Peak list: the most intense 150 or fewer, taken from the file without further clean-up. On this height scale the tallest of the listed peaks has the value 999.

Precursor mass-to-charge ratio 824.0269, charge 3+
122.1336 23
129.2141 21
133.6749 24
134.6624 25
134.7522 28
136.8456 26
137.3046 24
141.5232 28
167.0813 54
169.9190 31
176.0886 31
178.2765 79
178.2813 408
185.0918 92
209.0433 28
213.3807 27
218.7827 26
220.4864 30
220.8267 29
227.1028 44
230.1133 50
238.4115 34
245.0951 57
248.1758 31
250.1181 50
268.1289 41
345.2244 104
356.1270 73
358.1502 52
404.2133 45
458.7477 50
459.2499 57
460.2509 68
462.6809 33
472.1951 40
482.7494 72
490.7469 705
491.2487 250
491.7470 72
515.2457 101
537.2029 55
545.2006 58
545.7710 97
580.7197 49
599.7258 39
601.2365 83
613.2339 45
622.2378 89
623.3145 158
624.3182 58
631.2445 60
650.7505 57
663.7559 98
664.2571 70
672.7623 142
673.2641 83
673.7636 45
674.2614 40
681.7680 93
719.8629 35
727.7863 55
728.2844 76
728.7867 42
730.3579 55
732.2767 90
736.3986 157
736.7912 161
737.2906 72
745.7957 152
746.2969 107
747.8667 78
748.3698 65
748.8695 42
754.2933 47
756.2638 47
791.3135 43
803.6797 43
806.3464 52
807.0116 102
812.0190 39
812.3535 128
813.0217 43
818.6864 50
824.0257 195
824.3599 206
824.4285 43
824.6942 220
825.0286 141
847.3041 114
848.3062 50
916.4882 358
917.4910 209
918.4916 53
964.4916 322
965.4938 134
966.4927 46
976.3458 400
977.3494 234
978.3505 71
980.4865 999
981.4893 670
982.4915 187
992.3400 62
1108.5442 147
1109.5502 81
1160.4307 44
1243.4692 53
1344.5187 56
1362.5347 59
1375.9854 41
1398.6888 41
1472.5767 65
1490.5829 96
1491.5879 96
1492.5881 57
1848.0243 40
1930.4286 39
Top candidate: YGHNEMDEPSTTQPM[+15.9949]LYDAVR
P(correct): 99%
Other contenders: none found
PTMs: oxidation on M15; Molecular formula: C104H156N28O38S2; Monoisotopic mass: 2469.0577 Da; Matched intensity: 73%; Protein's organism: Bacillus subtilis; Precursor neutral mass: 2469.059 Da; Residues the ladder does not order: Y1-H3, P14-M15, A19-R21
Fragment assignments:
- 167.0813: int PS-H2O
- 185.0918: int PS
- 227.1028: int EP
- 230.1133: int TQ
- 245.0951: int PM[+15.9949]
- 345.2244: y(3)
- 358.1502: b(3)
- 458.7477: y(8)-CH4SO++
- 459.2499: y(8)-CH4SO++ iso1
- 460.2509: y(4)
- 472.1951: b(4)
- 490.7469: y(8)++
- 491.2487: y(8)++ iso1
- 491.7470: y(8)++ iso2
- 515.2457: int PSTTQ
- 537.2029: b(9)++
- 545.7710: y(9)-H2O++
- 580.7197: b(10)++
- 601.2365: b(5)
- 622.2378: b(11)-H2O++
- 623.3145: y(5)
- 624.3182: y(5) iso1
- 631.2445: b(11)++
- 672.7623: b(12)-H2O++
- 673.2641: b(12)-H2O++ iso1
- 673.7636: b(12)-H2O++ iso2
- 674.2614: b(12)-H2O++ iso3
- 681.7680: b(12)++
- 732.2767: b(6)
- 736.3986: y(6)
- 736.7912: b(13)-H2O++
- 737.2906: b(13)-H2O++ iso1
- 745.7957: b(13)++
- 746.2969: b(13)++ iso1
- 747.8667: y(13)++
- 748.3698: y(13)++ iso1
- 748.8695: y(13)++ iso2
- 824.0257: precursor+++
- 824.3599: precursor+++ iso1
- 824.6942: precursor+++ iso2
- 825.0286: precursor+++ iso3
- 847.3041: b(7)
- 848.3062: b(7) iso1
- 916.4882: y(8)-CH4SO
- 917.4910: y(8)-CH4SO iso1
- 918.4916: y(8)-CH4SO iso2
- 976.3458: b(8)
- 977.3494: b(8) iso1
- 978.3505: b(8) iso2
- 980.4865: y(8)
- 981.4893: y(8) iso1
- 982.4915: y(8) iso2
- 1108.5442: y(9)
- 1109.5502: y(9) iso1
- 1160.4307: b(10)
- 1243.4692: b(11)-H2O
- 1344.5187: b(12)-H2O
- 1362.5347: b(12)
- 1472.5767: b(13)-H2O
- 1490.5829: b(13)
- 1491.5879: b(13) iso1
- 1492.5881: b(13) iso2

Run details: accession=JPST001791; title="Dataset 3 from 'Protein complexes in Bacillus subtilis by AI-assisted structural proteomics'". This one is from Bacillus subtilis subsp. subtilis str. 168. Conditions of this sample: strain: 168; material: cells, soluble proteome; treatment: in-cell crosslinking with DSSO; extract: crosslinked peptides enriched by cation exchange and size exclusion chromatography. Proteins were subjected to digestion with trypsin. The experiment used Orbitrap Fusion Lumos as its mass spectrometer.